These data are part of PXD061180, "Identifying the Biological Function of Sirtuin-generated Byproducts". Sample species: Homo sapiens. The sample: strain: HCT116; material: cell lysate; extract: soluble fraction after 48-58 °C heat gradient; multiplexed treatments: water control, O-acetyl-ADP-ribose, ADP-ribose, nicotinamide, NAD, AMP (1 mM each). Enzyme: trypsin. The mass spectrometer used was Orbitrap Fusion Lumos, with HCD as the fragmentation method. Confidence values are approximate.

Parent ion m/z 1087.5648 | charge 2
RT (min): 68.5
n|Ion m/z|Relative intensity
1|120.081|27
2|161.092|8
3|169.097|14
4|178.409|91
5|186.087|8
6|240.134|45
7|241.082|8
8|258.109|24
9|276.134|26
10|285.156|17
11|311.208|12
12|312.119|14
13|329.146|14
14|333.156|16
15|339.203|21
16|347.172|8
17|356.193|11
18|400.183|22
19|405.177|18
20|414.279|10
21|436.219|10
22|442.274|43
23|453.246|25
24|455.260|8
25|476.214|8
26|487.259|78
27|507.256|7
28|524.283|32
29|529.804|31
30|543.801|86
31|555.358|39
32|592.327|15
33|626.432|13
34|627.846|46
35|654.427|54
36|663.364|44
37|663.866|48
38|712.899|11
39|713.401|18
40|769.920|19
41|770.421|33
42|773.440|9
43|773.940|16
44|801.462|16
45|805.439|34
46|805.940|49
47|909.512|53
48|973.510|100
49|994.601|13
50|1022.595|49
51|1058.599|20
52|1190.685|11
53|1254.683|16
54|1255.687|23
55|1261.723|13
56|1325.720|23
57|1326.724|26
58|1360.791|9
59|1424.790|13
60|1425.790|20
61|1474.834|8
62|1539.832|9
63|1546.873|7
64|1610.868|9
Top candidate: (+304.21)-HLVM(+15.99)GDIPAAVNAFQEAA, probability 99%
PTMs: a TMTpro tag on the N-terminus and oxidation on M4
Elemental formula: C90[13C]7H153N23[15N]2O29S
Theoretical neutral mass: 2173.1162 Da
Bonds covered: 11 of 17
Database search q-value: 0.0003
Protein match: Nuclear autoantigenic sperm protein (NASP, P49321)
Protein positions: 53-70
Organism: Homo sapiens
Observed mass: 2173.115 Da
Order taken from the database: G5-D6, I7-A9, F14-E16
Fragment ions:
120.081,imm F
161.092,y2
240.134,int. PAA
285.156,int. AVN
329.146,int. QEA
333.156,int. NAF
339.203,int. PAAV
347.172,int. AFQ
356.193,int. AAVN
400.183,y4-H2O
405.177,int. FQE
414.279,a1
442.274,b1
453.246,int. PAAVN
476.214,int. AFQE
524.283,int. PAAVNA
555.358,b2
626.432,a3
627.846,b9^2+
654.427,b3
663.364,b10^2+
663.866,b10^2+ isotope
712.899,b11^2+
713.401,b11^2+ isotope
769.920,b12^2+
770.421,b12^2+ isotope
801.462,b4
805.439,b13^2+
805.940,b13^2+ isotope
909.512,b6-CH4SO
973.510,b6
1022.595,b7-CH4SO
1190.685,b9-CH4SO
1254.683,b9
1255.687,b9 isotope
1261.723,b10-CH4SO
1325.720,b10
1326.724,b10 isotope
1360.791,b11-CH4SO
1424.790,b11
1425.790,b11 isotope
1474.834,b12-CH4SO